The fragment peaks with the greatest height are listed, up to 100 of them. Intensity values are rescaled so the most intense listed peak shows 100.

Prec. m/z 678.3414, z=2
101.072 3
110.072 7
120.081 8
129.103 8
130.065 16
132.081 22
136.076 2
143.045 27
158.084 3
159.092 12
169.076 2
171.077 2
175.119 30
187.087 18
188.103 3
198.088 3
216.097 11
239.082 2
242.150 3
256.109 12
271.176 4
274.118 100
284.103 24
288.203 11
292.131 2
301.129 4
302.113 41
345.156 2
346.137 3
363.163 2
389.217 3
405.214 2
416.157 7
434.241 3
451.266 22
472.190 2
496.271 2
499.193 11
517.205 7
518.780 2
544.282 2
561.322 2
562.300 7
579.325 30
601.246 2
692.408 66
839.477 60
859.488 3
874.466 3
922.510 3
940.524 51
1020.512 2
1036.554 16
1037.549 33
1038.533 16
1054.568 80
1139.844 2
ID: DWNTFLQYLR - 0.99
PTMs: none | Molecular formula: C64H90N16O17 | Calculated monoisotopic mass: 1354.6670 Da | Mass error: +0.9 ppm | Matched intensity: 81%
Peak annotations: 175.119 [y1] | 288.203 [y2] | 451.266 [y3] | 579.325 [y4] | 692.408 [y5] | 839.477 [y6] | 940.524 [y7] | 1054.568 [y8] | 302.113 [b2] | 416.157 [b3] | 517.205 [b4] | 271.176 [y2-NH3] | 434.241 [y3-NH3] | 562.300 [y4-NH3] | 922.510 [y7-H2O] | 1036.554 [y8-H2O] | 1037.549 [y8-NH3] | 518.780 [y8-H2O++] | 284.103 [b2-H2O] | 499.193 [b4-H2O] | 274.118 [a2] | 188.103 [NT-CO internal] | 198.088 [NT-H2O internal] | 216.097 [NT internal] | 242.150 [LQ internal] | 292.131 [QY internal] | 301.129 [WN internal] | 345.156 [NTF-H2O internal] | 363.163 [NTF internal] | 389.217 [FLQ internal] | 405.214 [LQY internal] | 101.072 [imm Q] | 120.081 [imm F] | 136.076 [imm Y] | 159.092 [imm W]

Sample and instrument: The enzyme used for digestion was trypsin. The instrument in this experiment was Q Exactive.